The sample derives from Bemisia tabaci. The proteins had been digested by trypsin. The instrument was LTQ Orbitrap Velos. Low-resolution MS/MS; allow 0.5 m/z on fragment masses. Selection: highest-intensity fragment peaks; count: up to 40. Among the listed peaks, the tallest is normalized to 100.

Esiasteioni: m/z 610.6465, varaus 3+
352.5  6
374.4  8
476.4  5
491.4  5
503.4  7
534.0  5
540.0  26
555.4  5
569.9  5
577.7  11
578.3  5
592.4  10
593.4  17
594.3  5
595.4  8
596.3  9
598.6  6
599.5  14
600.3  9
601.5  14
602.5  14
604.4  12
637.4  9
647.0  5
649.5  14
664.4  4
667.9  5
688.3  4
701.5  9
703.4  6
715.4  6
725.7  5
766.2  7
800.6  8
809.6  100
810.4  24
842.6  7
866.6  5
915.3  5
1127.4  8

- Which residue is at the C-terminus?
  Residue: lysine (K).

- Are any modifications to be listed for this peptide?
  Modifications to report: none.

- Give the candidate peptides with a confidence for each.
  VLSEKYEYDVTEARK
Estimated probability: 99%

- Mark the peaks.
  - y3, 374.4
- y8++, 491.4
- y4, 503.4
- y13+++, 540.0
- y14+++, 577.7
- y5, 604.4
- y10++, 637.4
- b11++, 664.4
- y11++, 701.5
- y12++, 766.2
- y13++, 809.6
- b14++, 842.6
- b9, 1127.4

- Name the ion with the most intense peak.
  The signal at m/z 809.6 is annotated y13++: the last 13 residues (SEKYEYDVTEARK), charge 2+.